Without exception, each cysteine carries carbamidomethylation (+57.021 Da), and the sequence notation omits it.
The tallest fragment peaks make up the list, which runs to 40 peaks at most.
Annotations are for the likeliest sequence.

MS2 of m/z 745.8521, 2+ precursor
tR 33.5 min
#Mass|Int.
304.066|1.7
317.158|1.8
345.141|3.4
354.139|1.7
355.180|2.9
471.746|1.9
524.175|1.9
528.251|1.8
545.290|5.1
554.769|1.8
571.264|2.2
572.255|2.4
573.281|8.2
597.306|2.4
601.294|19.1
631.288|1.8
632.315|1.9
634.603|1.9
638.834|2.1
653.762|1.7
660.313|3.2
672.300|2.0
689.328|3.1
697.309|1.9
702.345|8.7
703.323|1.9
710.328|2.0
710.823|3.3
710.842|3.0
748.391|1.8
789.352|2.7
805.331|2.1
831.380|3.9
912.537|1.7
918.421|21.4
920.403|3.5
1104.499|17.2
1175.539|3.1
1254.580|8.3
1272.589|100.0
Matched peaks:
y5: 601.294
y6: 702.345
y7: 831.380
y8: 918.421
y9: 1104.499
y10: 1175.539
y11: 1272.589
y12^2+: 710.328
b5: 573.281
b6: 660.313
b7: 789.352
y11-H2O: 1254.580
a5: 545.290
a6: 632.315
int. PAWSET: 672.300
y12^2+ iso1: 710.823
Possible sequences:
- AFPAWSETPAEER	0.99
PTMs: none | Chemical formula: C67H95N17O22 | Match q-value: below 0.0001 | Taxon: Brucella abortus | Measured neutral mass: 1489.690 Da

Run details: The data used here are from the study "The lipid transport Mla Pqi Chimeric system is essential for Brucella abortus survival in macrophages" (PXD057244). This one is from Brucella abortus. Sample conditions: material: cell lysate; extract: Strep-tag affinity pull-down of MpcA (MagStrep XT beads). Digestion of the proteins employed trypsin. Source instrument: timsTOF Pro.